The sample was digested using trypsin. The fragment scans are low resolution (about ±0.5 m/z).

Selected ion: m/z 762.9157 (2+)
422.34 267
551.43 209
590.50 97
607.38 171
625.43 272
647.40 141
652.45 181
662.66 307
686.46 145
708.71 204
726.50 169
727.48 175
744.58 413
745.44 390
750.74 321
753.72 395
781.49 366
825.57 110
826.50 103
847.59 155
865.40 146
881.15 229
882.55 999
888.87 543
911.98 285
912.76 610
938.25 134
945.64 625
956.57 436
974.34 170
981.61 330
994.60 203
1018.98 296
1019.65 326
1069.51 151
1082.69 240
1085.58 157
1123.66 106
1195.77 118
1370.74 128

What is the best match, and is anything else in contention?
TVELTVTETEPGIK(+8)
Match probability: 0.99

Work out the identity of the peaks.
882.55 = y8, 956.57 = b9-H2O, 744.58 = b7, 753.72 = parent-H2O++, 781.49 = y7, 981.61 = y9, 625.43 = b6-H2O, 422.34 = y4, 1082.69 = y10, 551.43 = y5, 652.45 = y6, 726.50 = b7-H2O, 1085.58 = b10-H2O, 1370.74 = b13, 1195.77 = y11

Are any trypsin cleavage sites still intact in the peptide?
No missed cleavages.

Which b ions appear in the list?
b7 and b13.

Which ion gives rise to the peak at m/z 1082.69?
m/z 1082.69 corresponds to y10, i.e. the last 10 residues (TVTETEPGIK), charge 1+.